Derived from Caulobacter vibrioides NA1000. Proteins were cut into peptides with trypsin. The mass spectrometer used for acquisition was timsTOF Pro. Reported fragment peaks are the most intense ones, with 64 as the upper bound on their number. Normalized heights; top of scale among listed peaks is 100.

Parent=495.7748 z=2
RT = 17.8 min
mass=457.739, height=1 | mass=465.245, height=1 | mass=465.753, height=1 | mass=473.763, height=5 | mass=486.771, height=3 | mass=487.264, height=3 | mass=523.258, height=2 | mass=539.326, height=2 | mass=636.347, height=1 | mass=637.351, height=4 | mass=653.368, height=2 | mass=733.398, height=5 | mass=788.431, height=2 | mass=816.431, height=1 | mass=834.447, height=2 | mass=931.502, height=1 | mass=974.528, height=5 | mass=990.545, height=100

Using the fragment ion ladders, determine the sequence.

The uncharged mass of the precursor at m/z 495.7748 (2+) is 989.535 Da.

From a start of water plus a proton (19.018), the y ions read from the C-terminal end:
y? 523.258: +504.240 = residues not identified by this step
y? 636.347: +113.089 = L/I
y? 733.398: +97.051 = P
y? 834.447: +101.049 = T
MH+ minus the last y ion: 156.10 = R

b series read N-terminus first; origin at a proton (1.007):
b? 539.326: +538.319 = residues not identified by this step
b? 653.368: +114.042 = N
b? 816.431: +163.063 = Y
MH+ less water exceeds the last b ion by 156.10, corresponding to R

Across the two ladders, b 539.326 to the complement of y 523.258: 71.03 = A

Answer: the peptide is RTPLANYR, with calculated mass 989.541 Da. The steps do not tell L from I, so the letters chosen there are not shown by the ladders.

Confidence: 0.99
Ions assigned:
p 990.545
y6 733.398
p-NH3^2 487.264
p-H2O^2 486.771
y7 834.447
b6 653.368
y4 523.258
b5 539.326
b7 816.431
y5 636.347